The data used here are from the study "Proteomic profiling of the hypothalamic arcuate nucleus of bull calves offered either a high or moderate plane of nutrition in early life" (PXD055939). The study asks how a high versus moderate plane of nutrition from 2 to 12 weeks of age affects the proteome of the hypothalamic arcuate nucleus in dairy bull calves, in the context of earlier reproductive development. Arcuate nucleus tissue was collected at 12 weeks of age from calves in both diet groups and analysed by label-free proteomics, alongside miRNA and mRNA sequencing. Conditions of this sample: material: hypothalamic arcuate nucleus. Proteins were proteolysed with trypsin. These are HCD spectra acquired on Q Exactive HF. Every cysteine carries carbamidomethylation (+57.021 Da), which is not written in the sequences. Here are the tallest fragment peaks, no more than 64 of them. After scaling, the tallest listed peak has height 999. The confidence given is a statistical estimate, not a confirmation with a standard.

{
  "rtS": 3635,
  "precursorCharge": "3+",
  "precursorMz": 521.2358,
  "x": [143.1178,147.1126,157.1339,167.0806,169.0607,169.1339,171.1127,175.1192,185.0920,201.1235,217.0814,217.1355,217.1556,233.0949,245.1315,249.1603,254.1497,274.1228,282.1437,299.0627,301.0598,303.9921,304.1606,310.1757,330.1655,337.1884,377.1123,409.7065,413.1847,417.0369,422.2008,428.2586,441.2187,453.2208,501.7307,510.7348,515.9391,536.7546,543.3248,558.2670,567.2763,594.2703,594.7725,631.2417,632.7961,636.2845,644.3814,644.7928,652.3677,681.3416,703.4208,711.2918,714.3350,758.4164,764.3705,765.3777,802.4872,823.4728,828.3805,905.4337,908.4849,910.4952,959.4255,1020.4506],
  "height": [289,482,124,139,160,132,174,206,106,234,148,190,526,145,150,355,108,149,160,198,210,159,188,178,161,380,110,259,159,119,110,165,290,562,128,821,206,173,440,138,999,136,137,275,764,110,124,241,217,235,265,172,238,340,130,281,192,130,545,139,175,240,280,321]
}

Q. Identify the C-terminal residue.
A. Arginine, symbol R.

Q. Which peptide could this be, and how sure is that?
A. LCTDLMNCLHER
Confidence: firm, 99%

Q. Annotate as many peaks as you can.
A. 175.1192 (y(1)), 274.1228 (b(2)), 304.1606 (y(2)), 441.2187 (y(3)), 536.7546 (y(8)^2), 594.2703 (y(9)^2), 594.7725 (y(9)^2+i), 636.2845 (y(10)-17^2), 644.7928 (y(10)^2), 714.3350 (y(5)), 828.3805 (y(6)), 959.4255 (y(7))